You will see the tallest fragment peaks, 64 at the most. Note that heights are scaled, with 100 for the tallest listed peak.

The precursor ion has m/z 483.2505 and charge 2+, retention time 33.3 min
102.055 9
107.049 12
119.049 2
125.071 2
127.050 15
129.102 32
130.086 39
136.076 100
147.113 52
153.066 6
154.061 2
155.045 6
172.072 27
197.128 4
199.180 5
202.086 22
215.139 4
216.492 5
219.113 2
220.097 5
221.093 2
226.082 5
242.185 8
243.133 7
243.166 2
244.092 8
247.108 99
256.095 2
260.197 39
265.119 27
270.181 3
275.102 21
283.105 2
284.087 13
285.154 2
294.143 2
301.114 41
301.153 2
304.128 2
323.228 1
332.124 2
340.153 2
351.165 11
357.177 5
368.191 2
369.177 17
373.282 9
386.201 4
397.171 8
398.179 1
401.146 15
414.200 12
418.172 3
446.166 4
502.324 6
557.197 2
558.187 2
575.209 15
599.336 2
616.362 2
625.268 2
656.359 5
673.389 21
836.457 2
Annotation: [(147.113, "y1"), (260.197, "y2"), (373.282, "y3"), (502.324, "y4"), (616.362, "y5"), (673.389, "y6"), (836.457, "y7"), (129.102, "y1-H2O"), (130.086, "y1-NH3"), (242.185, "y2-H2O"), (599.336, "y5-NH3"), (656.359, "y6-NH3"), (275.102, "b2-H2O"), (332.124, "b3-H2O"), (446.166, "b4-H2O"), (575.209, "b5-H2O"), (102.055, "a1"), (265.119, "a2"), (172.072, "internal GN"), (215.139, "internal EI-CO"), (221.093, "internal YG"), (226.082, "internal NE-H2O"), (243.133, "internal EI"), (244.092, "internal NE"), (283.105, "internal GNE-H2O"), (301.114, "internal GNE"), (357.177, "internal NEI"), (414.200, "internal GNEI"), (136.076, "imm Y")]
Potential peptides:
1) EYGNEILK - 0.99
Mods: none | Precursor mass error: -0.1 ppm | Matched intensity: 64% | Protein match: GMP synthase [glutamine-hydrolyzing] subunit A (guaAA, Q58970) | Organism: Methanocaldococcus jannaschii | Cleavage: one end was not made by the enzyme | Order not fixed by the main ion series: none

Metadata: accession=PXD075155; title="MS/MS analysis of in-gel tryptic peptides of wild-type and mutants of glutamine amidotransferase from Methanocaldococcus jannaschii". This sample is of Methanocaldococcus jannaschii origin. Conditions of this sample: material: purified recombinant glutamine amidotransferase, in-gel tryptic peptides; genotype: D110N substitution. The enzyme used for digestion was trypsin. Analysis was carried out on Q Exactive HF.